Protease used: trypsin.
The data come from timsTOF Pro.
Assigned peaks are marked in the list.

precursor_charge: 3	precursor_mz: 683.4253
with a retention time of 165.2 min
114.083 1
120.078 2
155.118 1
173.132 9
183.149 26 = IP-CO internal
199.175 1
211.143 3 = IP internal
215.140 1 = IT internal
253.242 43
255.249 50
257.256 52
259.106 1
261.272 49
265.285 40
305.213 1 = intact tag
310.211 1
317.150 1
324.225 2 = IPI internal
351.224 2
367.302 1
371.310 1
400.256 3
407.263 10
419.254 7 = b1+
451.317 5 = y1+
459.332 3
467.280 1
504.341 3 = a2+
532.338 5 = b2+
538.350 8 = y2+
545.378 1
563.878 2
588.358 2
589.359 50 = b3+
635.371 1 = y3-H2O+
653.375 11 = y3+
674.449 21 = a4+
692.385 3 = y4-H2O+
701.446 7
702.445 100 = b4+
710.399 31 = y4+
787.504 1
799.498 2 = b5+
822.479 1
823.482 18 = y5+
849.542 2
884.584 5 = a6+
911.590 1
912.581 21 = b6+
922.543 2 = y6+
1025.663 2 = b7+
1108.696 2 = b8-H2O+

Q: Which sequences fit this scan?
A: (tmtpro)-NLGIPIITVLGDSK(tmtpro)
Match probability: 0.99

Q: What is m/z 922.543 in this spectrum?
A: The peak at m/z 922.543 is the ion y6+, which here means the last 6 residues (VLGDSK), charge 1+.

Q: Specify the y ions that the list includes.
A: y1, y2, y3, y4, y5 and y6.

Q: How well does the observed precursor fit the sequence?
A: The calculated m/z comes out at 683.4252, for an error of +0.1 ppm.

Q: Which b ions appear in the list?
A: b1, b2, b3, b4, b5, b6 and b7.